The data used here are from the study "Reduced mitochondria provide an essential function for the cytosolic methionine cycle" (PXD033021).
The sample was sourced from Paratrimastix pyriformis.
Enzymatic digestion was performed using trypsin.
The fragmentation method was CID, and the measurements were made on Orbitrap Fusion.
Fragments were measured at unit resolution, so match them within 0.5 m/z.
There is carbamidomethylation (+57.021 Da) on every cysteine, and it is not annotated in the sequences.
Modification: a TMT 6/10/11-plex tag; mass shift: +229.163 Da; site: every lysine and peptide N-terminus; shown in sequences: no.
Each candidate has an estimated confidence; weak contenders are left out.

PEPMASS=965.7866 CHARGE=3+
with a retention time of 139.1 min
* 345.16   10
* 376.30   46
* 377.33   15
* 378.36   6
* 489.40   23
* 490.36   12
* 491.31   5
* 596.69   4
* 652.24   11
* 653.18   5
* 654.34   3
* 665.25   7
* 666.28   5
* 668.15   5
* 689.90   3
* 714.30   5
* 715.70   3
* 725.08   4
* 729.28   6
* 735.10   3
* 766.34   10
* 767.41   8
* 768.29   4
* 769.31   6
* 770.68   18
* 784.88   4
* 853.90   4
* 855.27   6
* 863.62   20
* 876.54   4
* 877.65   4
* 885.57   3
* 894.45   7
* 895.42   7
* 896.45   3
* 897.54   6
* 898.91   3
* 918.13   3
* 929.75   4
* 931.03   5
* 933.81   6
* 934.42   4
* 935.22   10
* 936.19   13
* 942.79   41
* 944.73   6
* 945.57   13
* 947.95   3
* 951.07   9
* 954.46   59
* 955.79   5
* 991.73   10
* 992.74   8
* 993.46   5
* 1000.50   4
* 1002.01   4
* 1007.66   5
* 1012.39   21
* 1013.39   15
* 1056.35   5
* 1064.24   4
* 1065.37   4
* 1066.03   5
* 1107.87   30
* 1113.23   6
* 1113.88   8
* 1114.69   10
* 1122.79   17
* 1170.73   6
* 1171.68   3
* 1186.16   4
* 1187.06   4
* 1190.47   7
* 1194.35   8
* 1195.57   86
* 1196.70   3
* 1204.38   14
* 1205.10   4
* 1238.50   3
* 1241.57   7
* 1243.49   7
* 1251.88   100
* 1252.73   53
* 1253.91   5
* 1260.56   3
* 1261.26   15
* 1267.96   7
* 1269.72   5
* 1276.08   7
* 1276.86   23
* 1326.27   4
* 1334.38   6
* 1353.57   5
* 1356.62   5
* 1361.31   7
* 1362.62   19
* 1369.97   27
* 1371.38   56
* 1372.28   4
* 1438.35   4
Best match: DYCTQDNTEAFEYLQNYIK plus a sodium ion in place of a proton (+21.982 Da), site not determined - 90%
From protein: 40S ribosomal protein S12 (PAPYR_5805, A0ABQ8UL29)
Protein positions: 370-388
Neutral mass: 2894.338 Da
Annotated peaks: 345.16 = b1+, 376.30 = y1+, 377.33 = y1+ iso1, 489.40 = y2+, 652.24 = y3+, 653.18 = y3+ iso1, 668.15 = b3+, 766.34 = y4+, 769.31 = b4+, 770.68 = y10++, 863.62 = b12++, 885.57 = y12++, 894.45 = y5+, 936.19 = b13-H2O++, 942.79 = y13++, 1007.66 = y6+, 1012.39 = b6+, 1013.39 = b6+ iso1, 1114.69 = y16++, 1122.79 = b16++, 1170.73 = y7+, 1171.68 = y7+ iso1, 1204.38 = b17++, 1251.88 = b18-H2O++, 1276.08 = y18++, 1356.62 = b9+